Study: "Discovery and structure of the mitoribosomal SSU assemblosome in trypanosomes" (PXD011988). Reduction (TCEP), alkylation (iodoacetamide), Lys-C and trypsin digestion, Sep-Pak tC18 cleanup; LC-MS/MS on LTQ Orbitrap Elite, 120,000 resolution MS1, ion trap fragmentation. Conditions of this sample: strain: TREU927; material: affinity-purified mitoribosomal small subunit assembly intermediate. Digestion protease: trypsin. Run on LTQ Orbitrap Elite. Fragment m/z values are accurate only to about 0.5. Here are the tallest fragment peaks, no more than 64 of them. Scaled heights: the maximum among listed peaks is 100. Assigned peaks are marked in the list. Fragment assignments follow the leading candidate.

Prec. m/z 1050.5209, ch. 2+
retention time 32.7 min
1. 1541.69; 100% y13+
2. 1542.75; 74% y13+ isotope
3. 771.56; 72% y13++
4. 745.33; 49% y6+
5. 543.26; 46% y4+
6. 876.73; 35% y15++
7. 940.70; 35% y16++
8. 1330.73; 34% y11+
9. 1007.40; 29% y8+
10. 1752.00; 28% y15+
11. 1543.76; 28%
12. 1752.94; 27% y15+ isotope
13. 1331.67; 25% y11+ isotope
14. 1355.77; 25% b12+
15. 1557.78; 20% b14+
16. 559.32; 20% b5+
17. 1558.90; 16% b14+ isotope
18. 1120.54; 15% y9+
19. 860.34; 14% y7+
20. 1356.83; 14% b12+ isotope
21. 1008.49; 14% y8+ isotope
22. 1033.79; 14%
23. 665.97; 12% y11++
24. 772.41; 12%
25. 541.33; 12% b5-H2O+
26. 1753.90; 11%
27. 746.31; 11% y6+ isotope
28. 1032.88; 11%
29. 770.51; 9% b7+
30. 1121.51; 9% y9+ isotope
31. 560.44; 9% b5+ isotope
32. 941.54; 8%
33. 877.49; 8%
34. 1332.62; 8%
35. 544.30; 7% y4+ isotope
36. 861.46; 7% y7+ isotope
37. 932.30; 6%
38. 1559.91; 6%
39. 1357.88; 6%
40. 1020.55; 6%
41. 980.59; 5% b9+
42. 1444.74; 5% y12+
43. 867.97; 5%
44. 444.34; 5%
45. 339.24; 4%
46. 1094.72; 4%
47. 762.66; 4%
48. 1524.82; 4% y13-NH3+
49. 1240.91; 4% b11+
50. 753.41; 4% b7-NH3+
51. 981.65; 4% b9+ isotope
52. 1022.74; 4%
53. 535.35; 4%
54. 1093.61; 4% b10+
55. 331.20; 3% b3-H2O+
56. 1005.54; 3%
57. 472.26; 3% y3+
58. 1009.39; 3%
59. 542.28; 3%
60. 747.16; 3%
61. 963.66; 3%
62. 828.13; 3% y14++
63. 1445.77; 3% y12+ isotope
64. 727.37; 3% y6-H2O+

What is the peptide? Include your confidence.
- GYKPIPNPILFDSDAHC[+57.0215]R | 0.99

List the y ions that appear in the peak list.
y3, y4, y6, y7, y8, y9, y11, y12, y13, y14, y15 and y16.

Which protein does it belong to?
Uncharacterized protein (Tb10.61.3115, Q388L8), residues 25 to 42.